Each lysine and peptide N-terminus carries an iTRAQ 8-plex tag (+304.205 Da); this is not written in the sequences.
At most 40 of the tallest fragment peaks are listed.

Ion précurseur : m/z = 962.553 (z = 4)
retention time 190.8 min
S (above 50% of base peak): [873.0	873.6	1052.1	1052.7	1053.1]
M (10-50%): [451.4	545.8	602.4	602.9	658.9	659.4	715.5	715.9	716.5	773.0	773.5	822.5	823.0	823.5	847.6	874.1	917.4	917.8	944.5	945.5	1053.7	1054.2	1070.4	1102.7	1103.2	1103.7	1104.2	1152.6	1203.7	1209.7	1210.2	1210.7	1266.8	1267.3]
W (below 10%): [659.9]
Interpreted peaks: 451.4 -> y1; 1052.1 -> y18^2+; 1102.7 -> y19^2+; 1152.6 -> y20^2+; 1209.7 -> y21^2+; 1203.7 -> b8; 873.0 -> b13^2+; 659.4 -> y3-H2O
Best candidate: SENVQDLLLLDVTPLSLGIETAGGVMTVLIK, probability 0.60

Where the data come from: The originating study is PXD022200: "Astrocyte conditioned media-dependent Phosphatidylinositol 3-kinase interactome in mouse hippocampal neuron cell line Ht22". Taxonomy: Mus musculus. Recorded for this sample: strain: Ht22; material: cells; extract: PI3K p85 immunoprecipitate; mixed channels: astrocyte conditioned media x3, cell-free media x3, blocking-peptide negative control. enzyme=trypsin. Fragmentation: CID; instrument: Orbitrap Fusion. MS2 resolution: low (0.5 m/z tolerance).